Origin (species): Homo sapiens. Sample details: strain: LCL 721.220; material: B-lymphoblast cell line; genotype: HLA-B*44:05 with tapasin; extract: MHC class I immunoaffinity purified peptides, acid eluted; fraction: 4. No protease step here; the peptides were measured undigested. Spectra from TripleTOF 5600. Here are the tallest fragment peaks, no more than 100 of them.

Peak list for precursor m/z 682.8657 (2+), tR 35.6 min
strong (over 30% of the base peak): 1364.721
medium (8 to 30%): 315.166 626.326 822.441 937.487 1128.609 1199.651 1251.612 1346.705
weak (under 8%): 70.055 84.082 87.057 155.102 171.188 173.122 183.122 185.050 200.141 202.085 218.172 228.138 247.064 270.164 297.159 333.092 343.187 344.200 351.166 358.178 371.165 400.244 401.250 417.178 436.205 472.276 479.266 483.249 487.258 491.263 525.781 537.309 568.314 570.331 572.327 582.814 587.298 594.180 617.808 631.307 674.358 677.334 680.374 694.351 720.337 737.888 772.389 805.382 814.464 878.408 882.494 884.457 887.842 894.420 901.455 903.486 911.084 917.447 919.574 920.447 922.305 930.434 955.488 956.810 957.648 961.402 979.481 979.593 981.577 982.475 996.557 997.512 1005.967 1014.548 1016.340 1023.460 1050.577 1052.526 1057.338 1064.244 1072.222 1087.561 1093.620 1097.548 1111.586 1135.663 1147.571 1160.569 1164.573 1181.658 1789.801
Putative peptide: ISNIDKNTKNAF
Estimated confidence: 99%
Also possible: n/a
Modified residues: none
Mass error: +5.3 ppm
Intensity explained: 54%
Cleavages seen: 10 of 11
From protein: PMS1 protein homolog 1 (PMS1, P54277)
Taxon: Homo sapiens
Measured neutral mass: 1363.717 Da
Interpreted peaks: 351.17 -> y3, 479.27 -> y4, 694.35 -> y6, 822.44 -> y7, 937.49 -> y8, 1050.58 -> y9, 525.78 -> y9 2+, 582.81 -> y10 2+, 1251.61 -> y11, 626.33 -> y11 2+, 315.17 -> b3, 1014.55 -> b9, 1128.61 -> b10, 1199.65 -> b11, 677.33 -> y6-NH3, 920.45 -> y8-NH3, 1147.57 -> y10-NH3, 617.81 -> y11-NH3 2+, 297.16 -> b3-H2O, 996.56 -> b9-H2O, 997.51 -> b9-NH3, 1111.59 -> b10-NH3, 674.36 -> precursor-NH3 2+, 1364.72 -> precursor, 84.08 -> Imm-K-NH3, 87.06 -> Imm-N